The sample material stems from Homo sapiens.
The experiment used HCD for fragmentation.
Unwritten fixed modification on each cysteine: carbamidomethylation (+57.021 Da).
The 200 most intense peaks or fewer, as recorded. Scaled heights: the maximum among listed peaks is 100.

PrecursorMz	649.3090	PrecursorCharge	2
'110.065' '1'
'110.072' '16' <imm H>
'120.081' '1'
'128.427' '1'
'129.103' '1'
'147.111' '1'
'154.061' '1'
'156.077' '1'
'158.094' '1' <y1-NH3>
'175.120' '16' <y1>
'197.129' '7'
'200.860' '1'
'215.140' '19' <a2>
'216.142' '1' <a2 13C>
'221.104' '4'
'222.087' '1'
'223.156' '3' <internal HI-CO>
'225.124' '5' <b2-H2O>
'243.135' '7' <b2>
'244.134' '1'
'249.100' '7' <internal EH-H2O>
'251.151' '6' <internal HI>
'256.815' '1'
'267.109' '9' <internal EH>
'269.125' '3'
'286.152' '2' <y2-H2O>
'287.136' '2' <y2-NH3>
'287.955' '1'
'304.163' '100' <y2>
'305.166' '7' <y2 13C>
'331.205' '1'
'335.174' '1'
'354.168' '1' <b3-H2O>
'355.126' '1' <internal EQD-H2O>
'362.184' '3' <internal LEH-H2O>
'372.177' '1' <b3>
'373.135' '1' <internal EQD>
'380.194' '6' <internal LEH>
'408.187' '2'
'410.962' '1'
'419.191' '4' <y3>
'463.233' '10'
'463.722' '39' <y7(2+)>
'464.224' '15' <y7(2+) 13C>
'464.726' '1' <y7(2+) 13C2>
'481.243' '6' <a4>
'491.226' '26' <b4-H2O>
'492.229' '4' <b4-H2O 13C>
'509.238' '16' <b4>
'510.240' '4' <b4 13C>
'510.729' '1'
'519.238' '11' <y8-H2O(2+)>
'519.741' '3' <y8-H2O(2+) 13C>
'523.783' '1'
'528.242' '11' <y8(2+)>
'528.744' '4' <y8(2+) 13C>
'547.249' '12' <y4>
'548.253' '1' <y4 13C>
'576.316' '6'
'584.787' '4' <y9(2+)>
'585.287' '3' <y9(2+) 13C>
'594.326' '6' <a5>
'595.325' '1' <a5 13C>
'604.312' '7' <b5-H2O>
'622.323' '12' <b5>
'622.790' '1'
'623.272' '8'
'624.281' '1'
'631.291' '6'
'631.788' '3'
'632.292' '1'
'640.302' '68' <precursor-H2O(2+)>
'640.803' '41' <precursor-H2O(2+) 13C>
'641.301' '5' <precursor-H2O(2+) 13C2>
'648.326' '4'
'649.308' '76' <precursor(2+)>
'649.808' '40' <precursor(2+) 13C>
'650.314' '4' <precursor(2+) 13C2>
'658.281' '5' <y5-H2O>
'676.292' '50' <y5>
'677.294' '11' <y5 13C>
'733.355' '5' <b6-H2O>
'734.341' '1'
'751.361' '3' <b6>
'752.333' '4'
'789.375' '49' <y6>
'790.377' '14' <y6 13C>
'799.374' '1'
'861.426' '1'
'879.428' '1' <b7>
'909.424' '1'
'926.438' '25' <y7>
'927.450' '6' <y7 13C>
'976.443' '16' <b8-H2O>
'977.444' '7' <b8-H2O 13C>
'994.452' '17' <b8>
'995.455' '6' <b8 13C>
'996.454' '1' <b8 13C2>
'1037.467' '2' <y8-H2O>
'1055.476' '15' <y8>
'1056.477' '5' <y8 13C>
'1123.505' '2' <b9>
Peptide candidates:
  ELEHIEQDER: confident, 99%
Mods: none
Explained intensity: 92%
Backbone bonds with an ion: 9 of 9
Source protein: Neural cell adhesion molecule L1-like protein (CHL1, O00533)
Taxon: Homo sapiens
Neutral mass: 1296.603 Da